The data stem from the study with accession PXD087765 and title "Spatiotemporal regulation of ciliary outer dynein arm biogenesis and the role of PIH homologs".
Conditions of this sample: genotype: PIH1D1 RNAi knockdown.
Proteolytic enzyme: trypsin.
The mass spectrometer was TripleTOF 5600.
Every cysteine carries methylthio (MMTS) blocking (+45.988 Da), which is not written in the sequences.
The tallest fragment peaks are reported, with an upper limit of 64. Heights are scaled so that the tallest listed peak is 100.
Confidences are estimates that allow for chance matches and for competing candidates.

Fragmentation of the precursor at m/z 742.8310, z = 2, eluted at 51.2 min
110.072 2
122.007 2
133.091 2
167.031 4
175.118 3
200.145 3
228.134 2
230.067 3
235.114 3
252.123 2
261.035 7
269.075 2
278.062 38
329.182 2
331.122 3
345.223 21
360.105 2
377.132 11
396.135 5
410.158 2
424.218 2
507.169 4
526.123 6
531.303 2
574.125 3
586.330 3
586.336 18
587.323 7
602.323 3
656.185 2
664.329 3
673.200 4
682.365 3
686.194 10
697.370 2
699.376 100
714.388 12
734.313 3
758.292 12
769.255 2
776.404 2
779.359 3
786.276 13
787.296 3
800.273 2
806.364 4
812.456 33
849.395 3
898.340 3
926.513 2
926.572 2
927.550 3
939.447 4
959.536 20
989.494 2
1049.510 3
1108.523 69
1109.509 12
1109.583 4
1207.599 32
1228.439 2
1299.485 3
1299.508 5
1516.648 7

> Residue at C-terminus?
Arginine (R)

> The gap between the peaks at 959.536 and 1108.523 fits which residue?
For a gap of 148.987, the match is cysteine (C) with methylthio (MMTS) blocking, with residue mass 148.997.

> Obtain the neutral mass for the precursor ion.
1483.647 Da, i.e. (m/z − 1.00728) × 2.

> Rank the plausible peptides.
CQVCFLPAADGIR
Match confidence: almost certain, 99%

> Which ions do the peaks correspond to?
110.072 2 ?
122.007 2 a1+
133.091 2 ?
167.031 4 ?
175.118 3 y1+
200.145 3 ?
228.134 2 int(QV)
230.067 3 ?
235.114 3 ?
252.123 2 ?
261.035 7 b2-NH3+
269.075 2 ?
278.062 38 b2+
329.182 2 ?
331.122 3 ?
345.223 21 y3+
360.105 2 b3-NH3+
377.132 11 b3+
396.135 5 int(VCF)
410.158 2 int(CFL)
424.218 2 ?
507.169 4 ?
526.123 6 b4+
531.303 2 ?
574.125 3 ?
586.330 3 ?
586.336 18 ?
587.323 7 ?
602.323 3 y6+
656.185 2 ?
664.329 3 ?
673.200 4 b5+
682.365 3 y7-NH3+
686.194 10 ?
697.370 2 ?
699.376 100 y7+
714.388 12 ?
734.313 3 precursor-NH3++
758.292 12 a6+
769.255 2 b6-NH3+
776.404 2 ?
779.359 3 ?
786.276 13 b6+
787.296 3 ?
800.273 2 ?
806.364 4 ?
812.456 33 y8+
849.395 3 ?
898.340 3 ?
926.513 2 ?
926.572 2 ?
927.550 3 ?
939.447 4 ?
959.536 20 y9+
989.494 2 ?
1049.510 3 ?
1108.523 69 y10+
1109.509 12 y10+ M+1
1109.583 4 ?
1207.599 32 y11+
1228.439 2 ?
1299.485 3 ?
1299.508 5 ?
1516.648 7 ?

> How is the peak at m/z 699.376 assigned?
The m/z 699.376 peak is y7+, meaning the last 7 residues (PAADGIR), charge 1+.

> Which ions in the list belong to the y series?
y1, y3, y6, y7, y8, y9, y10 and y11.

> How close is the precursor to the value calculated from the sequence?
Calculated m/z: 742.8295; error: +2.0 ppm.

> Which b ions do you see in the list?
b2, b3, b4, b5 and b6.